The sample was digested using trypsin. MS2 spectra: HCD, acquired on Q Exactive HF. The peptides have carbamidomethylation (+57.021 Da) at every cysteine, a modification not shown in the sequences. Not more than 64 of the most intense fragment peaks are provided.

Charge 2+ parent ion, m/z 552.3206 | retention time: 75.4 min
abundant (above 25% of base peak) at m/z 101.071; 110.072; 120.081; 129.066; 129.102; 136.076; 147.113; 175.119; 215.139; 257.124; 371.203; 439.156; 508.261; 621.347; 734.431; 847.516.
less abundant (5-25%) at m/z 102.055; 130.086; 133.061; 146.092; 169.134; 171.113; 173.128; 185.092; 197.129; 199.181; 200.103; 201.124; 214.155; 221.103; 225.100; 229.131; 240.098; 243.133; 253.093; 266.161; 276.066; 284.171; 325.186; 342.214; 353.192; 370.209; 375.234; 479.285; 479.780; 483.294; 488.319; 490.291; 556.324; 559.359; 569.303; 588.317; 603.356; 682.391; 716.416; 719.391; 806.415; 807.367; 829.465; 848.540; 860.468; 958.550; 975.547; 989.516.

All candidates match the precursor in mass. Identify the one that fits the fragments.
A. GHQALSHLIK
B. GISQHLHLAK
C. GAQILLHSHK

The answer is GAQILLHSHK, option C. Matched fragment ions of the b and y series: 1 for A, 2 for B and 11 for C.

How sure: 99%
Peak labels: 147.113 y1; 284.171 y2; 371.203 y3; 508.261 y4; 621.347 y5; 734.431 y6; 847.516 y7; 129.066 b2; 257.124 b3; 370.209 b4; 483.294 b5; 129.102 y1-H2O; 130.086 y1-NH3; 266.161 y2-H2O; 353.192 y3-H2O; 958.550 y8-NH3; 479.285 y8-H2O(2+); 479.780 y8-NH3(2+); 240.098 b3-NH3; 101.071 a2; 229.131 a3; 342.214 a4; 200.103 internal-AQ; 225.100 internal-HS; 110.072 H immonium